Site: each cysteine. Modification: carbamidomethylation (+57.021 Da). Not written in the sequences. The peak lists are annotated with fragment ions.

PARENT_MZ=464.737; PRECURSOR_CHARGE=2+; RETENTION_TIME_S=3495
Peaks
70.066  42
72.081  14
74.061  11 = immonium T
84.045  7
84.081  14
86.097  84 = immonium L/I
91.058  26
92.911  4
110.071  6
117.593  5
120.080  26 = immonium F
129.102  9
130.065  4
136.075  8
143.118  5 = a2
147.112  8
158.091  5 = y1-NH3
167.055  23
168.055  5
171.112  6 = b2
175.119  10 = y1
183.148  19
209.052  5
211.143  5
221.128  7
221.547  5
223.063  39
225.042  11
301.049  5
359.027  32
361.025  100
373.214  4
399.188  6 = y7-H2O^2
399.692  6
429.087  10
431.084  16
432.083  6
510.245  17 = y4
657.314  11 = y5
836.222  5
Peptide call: LGTFGFMR (prob. 0.98)
Modifications: none; Monoisotopic mass: 927.4637 Da; Matched intensity: 29%; Protein: NADH-quinone oxidoreductase, membrane subunit M (nuoM, A0A0K2G6M5); Residues: 267-274; Taxon: Nitrospira moscoviensis; Observed mass: 927.459 Da; Order taken from the database: L1-G2, G5-M7

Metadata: The sample material stems from Nitrospira moscoviensis. Experimental condition: run type: fraction series; strain: M-1; genome: NZ_CP011801.1; material: cells; medium: NOB mineral salts medium with nitrite; setting: membrane bioreactor, steady state; extract: soluble protein fraction, high pH reversed-phase fractionated; fraction: high pH fraction 8. Digestion of the proteins employed trypsin. Spectra from Q Exactive.